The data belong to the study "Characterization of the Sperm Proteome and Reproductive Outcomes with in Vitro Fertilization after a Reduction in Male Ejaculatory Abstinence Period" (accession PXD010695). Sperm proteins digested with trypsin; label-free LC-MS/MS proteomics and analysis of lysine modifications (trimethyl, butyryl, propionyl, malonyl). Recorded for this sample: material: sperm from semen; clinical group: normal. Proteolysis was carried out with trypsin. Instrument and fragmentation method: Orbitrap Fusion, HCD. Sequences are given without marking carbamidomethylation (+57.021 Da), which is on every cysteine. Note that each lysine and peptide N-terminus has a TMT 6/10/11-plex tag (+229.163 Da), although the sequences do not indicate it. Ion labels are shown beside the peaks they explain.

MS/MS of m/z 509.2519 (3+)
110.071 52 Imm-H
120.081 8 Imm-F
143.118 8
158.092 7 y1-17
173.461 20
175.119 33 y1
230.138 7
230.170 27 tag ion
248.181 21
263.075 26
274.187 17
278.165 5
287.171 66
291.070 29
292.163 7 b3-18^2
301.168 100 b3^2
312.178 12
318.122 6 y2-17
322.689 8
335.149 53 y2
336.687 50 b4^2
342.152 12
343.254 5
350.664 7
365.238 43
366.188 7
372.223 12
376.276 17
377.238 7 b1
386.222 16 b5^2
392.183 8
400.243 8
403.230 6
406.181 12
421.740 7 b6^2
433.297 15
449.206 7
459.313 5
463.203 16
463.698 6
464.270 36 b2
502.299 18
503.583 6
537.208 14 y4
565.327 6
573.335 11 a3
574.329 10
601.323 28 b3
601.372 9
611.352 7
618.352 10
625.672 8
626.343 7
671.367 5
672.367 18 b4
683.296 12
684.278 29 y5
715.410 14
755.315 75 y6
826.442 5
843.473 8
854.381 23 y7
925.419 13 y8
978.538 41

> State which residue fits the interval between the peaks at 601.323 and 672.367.
Subtraction gives 71.044, which matches the residue mass of alanine (A) (71.037).

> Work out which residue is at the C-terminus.
Arginine [R].

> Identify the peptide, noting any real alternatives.
1) FSHAVAFSDCR: 99%

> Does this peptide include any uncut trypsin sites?
It has none.

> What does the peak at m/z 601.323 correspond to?
m/z 601.323 is b3: the first 3 residues (FSH), charge 1+.